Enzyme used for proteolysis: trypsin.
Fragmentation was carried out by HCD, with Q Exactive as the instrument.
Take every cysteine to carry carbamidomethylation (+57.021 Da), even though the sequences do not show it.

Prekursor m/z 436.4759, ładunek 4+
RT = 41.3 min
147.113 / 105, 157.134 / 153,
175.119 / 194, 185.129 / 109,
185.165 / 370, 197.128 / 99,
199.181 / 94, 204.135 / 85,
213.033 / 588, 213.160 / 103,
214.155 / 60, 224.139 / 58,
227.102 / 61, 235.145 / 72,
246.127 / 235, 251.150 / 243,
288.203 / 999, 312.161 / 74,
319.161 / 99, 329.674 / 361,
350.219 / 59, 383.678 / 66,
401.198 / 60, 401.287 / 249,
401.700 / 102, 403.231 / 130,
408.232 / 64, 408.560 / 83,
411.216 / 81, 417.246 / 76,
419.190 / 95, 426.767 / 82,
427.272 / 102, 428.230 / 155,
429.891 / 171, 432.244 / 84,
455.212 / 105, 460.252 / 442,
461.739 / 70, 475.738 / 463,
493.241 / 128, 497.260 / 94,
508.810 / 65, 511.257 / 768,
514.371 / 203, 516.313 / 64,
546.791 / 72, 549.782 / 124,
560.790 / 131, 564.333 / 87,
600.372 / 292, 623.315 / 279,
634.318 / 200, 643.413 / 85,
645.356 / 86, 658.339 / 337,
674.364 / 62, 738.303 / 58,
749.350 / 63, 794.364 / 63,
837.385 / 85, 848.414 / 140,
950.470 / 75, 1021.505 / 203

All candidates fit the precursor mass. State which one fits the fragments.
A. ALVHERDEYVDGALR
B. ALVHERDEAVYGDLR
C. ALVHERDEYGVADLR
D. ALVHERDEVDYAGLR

It is B, ALVHERDEAVYGDLR.

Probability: 99%
Fragment ions: 157.13 [a2]; 175.12 [y1]; 185.13 [b2]; 288.20 [y2]; 312.16 [y5(2+)]; 350.22 [int(LVH)]; 403.23 [y3]; 411.22 [b7(2+)]; 460.25 [y4]; 461.74 [y8(2+)]; 475.74 [b8(2+)]; 511.26 [b9(2+)]; 560.79 [b10(2+)]; 623.32 [y5]; 950.47 [b8]; 1021.51 [b9]